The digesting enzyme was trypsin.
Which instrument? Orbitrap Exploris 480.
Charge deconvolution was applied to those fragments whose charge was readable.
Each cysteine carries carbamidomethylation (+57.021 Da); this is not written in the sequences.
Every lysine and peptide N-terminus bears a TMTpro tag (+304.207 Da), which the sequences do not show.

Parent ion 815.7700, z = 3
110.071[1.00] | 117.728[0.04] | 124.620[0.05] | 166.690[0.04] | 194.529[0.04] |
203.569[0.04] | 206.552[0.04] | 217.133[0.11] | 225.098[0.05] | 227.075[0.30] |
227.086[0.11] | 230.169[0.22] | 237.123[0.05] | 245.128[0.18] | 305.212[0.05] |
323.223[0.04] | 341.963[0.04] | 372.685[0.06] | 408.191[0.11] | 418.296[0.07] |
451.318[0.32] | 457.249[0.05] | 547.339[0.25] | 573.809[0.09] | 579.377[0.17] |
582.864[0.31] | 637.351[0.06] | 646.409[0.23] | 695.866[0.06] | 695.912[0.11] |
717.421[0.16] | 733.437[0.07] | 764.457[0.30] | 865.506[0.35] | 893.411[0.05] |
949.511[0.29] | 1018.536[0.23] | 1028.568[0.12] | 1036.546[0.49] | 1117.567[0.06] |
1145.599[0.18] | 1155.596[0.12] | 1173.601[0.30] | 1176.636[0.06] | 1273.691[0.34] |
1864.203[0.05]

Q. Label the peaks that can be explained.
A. 451.318 (y(1) +K) | 579.377 (y(2) +Q) | 764.457 (y(4) +GQ) | 865.506 (y(5) +T) | 1028.568 (y(6) +Y) | 418.296 (b(1) +I) | 547.339 (b(2) +E) | 646.409 (b(3) +V) | 733.437 (b(4) +S) | 949.511 (b(6) +SE) | 1036.546 (b(7) +S) | 1173.601 (b(8) +H) | 1018.536 (b(7)-H2O) | 1155.596 (b(8)-H2O) | 217.133 (internal PF-CO) | 225.098 (internal SH) | 245.128 (internal PF) | 408.191 (internal PFY) | 110.071 (H immonium) | 305.212 (whole tag)

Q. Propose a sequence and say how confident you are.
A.
1. IEVSSESHPFYTGQQK (prob. 99%)